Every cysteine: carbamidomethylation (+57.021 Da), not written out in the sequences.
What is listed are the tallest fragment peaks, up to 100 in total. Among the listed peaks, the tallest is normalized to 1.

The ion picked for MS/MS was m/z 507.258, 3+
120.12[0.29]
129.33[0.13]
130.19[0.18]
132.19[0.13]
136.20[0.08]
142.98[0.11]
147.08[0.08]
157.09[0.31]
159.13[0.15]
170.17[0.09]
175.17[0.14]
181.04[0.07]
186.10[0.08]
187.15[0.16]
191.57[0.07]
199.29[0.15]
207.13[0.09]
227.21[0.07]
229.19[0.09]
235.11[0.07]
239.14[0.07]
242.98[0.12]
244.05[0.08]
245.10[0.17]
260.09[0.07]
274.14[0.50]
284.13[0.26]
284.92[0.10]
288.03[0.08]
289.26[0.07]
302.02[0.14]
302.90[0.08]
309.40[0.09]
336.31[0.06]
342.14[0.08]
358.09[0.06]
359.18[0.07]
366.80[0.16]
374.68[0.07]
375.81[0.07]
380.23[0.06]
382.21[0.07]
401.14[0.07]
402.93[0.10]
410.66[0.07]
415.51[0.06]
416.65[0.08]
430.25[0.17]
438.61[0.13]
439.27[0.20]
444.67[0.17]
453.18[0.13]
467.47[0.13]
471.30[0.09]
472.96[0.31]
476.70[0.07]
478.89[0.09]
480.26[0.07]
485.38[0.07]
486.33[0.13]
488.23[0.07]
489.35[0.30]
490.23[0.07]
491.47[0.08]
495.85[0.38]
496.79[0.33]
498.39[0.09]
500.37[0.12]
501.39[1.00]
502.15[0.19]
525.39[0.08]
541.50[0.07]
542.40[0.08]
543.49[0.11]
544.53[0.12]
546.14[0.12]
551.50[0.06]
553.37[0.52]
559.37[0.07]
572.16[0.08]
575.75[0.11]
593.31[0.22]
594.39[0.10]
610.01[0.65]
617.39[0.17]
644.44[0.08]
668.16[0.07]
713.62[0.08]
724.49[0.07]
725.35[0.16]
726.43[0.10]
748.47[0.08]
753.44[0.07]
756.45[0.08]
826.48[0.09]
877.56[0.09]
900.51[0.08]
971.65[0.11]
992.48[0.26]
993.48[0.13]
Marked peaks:
175.17: y1 +R
288.03: y2 +L
489.35: y5 +GSG
617.39: y6 +K
309.40: y6++
748.47: y7 +M
374.68: y7++
877.56: y8 +E
439.27: y8++
992.48: y9 +D
553.37: y10++ +I
610.01: y11++ +I
302.02: b2 +DW
157.09: y1-H2O
471.30: y5-H2O
284.13: b2-H2O
274.14: a2
501.39: precursor-H2O+++
159.13: immonium W
490.23: y5 13C
993.48: y9 13C
Hits:
  DWIIDEMKGSGLR (0.99)
Formula: C66H106N18O21S
Share of listed intensity explained: 38%
Backbone bonds with an ion: 9 of 12
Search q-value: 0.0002
Protein: NADH-quinone oxidoreductase subunit F (nuoF, A0AAX3WMA2)
Residues: 41-53
Organism: Methylorubrum extorquens

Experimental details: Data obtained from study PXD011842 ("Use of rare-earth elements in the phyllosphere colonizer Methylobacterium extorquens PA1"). The sample derives from Methylorubrum extorquens PA1. Sample conditions: strain: PA1; material: bacterial cells; setting: in planta (Arabidopsis thaliana phyllosphere). The enzyme used for digestion was trypsin. Spectra were recorded on Orbitrap Fusion using HCD fragmentation. Expect fragment mass errors of up to 0.5 m/z.